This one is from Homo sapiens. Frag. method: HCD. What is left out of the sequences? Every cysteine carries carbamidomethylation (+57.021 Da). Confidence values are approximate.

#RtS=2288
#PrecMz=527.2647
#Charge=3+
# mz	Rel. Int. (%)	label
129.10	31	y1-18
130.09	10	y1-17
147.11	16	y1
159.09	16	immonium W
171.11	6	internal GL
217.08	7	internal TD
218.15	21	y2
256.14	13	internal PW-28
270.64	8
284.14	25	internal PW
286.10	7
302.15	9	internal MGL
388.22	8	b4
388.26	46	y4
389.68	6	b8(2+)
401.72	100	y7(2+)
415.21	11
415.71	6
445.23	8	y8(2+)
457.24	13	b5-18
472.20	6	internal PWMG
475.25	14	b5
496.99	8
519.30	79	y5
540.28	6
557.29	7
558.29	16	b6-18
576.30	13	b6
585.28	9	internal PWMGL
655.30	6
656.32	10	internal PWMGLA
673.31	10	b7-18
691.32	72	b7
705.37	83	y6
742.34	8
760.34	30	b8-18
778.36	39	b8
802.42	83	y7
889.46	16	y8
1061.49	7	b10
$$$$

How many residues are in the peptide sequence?
15 amino acid residues.

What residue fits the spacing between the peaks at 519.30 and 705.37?
Between the peaks lies a gap of 186.07, matching tryptophan (W), for which the residue mass is 186.08.

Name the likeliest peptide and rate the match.
KTSASTDSPWMGLAK
Confidence in the match: near certain, 99%

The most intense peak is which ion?
What appears at m/z 401.72 is y7(2+), namely the last 7 residues (PWMGLAK), charge 2+.